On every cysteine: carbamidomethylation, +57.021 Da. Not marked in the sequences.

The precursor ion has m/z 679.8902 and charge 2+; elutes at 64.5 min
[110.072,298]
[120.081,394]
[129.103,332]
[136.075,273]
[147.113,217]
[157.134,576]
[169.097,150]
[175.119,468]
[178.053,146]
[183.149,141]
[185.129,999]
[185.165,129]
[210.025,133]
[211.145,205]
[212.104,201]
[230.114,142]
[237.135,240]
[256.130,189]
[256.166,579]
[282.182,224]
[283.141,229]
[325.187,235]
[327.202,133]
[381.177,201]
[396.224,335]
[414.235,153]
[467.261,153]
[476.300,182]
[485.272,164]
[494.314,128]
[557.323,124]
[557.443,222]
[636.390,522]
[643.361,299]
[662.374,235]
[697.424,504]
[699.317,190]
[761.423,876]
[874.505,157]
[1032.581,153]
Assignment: ALAASALPALVM(ox)SK
Chance of being right: 0.99
Modified residues: oxidation on M12
Chemical formula: C60H107N15O18S
Calculated mass: 1357.7639 Da
Error: +1.4 ppm
Explained intensity: 59%
Bonds covered: 8 of 13
Protein's organism: Homo sapiens
Peaks accounted for: {"147.113": "y1", "381.177": "y3", "761.423": "y7", "874.505": "y8", "1032.581": "y10", "185.129": "b2", "256.166": "b3", "327.202": "b4", "414.235": "b5", "485.272": "b6", "129.103": "y1-H2O", "697.424": "y7-CH4SO", "396.224": "b5-H2O", "467.261": "b6-H2O", "157.134": "a2", "169.097": "internal-PA", "183.149": "internal-LP-CO", "211.145": "internal-LP", "212.104": "internal-AAS-H2O", "230.114": "internal-AAS", "282.182": "internal-ALP"}

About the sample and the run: Sample origin: Homo sapiens. The sample: material: colon tissue; method: LC-MS/MS, Q Exactive HF. Acquired with HCD fragmentation.